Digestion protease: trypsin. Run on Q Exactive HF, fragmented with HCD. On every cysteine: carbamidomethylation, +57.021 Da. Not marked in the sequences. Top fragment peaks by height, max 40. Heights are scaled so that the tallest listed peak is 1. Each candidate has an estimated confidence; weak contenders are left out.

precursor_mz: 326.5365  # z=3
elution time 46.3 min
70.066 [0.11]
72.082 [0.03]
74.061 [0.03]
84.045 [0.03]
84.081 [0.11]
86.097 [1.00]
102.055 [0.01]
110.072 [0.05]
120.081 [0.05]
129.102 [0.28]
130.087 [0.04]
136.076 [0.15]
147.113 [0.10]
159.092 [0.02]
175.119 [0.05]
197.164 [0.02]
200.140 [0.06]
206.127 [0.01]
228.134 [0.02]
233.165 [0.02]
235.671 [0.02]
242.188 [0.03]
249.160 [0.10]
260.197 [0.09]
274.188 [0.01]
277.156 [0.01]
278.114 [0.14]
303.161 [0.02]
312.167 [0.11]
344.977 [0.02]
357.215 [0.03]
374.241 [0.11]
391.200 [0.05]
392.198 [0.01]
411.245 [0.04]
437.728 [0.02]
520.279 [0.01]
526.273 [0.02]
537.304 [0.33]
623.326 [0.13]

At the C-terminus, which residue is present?
R, arginine.

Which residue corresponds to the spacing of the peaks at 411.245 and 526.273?
Delta = 115.028; match: aspartate (D) (residue mass 115.027).

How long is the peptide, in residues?
Residue count: 8.

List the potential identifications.
LKIPDHVR - 99%

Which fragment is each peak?
86.097 (imm(L/I)); 623.326 (y(5)); 70.066 (imm(P)); 312.167 (y(5)^2); 84.081 (imm(K-NH3)); 175.119 (y(1)); 110.072 (imm(H)); 411.245 (y(3)); 72.082 (imm(V)); 242.188 (b(2)); 526.273 (y(4)); 303.161 (y(5)-H2O^2); 274.188 (y(2)); 206.127 (y(3)^2)

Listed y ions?
y1, y2, y3, y4 and y5.

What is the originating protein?
Retinoblastoma-associated protein (RB1, P06400), residues 64 to 71.